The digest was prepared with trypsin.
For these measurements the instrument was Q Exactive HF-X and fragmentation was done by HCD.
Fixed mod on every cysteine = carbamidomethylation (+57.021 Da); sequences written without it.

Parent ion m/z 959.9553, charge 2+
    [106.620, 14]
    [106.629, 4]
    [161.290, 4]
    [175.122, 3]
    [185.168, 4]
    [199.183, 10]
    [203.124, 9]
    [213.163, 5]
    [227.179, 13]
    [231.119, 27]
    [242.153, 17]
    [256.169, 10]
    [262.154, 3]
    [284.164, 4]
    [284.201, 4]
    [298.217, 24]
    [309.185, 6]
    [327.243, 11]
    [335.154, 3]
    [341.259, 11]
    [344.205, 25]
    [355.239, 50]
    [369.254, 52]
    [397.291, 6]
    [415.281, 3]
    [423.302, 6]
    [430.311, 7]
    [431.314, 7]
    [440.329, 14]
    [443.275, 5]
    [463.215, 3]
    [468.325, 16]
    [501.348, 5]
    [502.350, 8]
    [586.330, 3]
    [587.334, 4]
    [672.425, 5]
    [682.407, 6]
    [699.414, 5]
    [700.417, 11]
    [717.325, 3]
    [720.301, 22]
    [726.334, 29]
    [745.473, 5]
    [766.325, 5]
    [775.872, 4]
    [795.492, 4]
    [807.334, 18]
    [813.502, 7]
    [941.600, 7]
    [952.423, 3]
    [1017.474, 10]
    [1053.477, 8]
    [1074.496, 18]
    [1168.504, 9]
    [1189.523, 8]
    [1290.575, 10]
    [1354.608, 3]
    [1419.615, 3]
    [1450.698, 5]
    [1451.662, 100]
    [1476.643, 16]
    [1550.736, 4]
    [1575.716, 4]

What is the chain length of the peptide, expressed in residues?
Number of residues: 18.

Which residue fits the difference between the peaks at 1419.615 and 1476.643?
The separation is 57.028, consistent with glycine (G) at residue mass 57.021.

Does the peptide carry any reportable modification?
None.

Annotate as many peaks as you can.
175.122 [y1], 335.154 [y2], 463.215 [y4], 720.301 [y6], 807.334 [y7], 1017.474 [y9], 1074.496 [y10], 1189.523 [y11], 1290.575 [y12], 1419.615 [y13], 1476.643 [y14], 1575.716 [y15], 231.119 [b2], 344.205 [b3], 443.275 [b4], 203.124 [a2], 415.281 [a4]

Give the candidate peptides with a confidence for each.
MVIVGETDGPISPCGACR
Confidence in the match: almost certain, 99%
Likely also present: LIAAVPSVDTSVCSQESR/2 at m/z 960.00, with 227.179 [b2], 262.154 [y2], 298.217 [b3], 369.254 [b4], 468.325 [b5], 766.325 [y6], 952.423 [y8], 1053.477 [y9], 1168.504 [y10], 1354.608 [y12], 1451.662 [y13], 1550.736 [y14]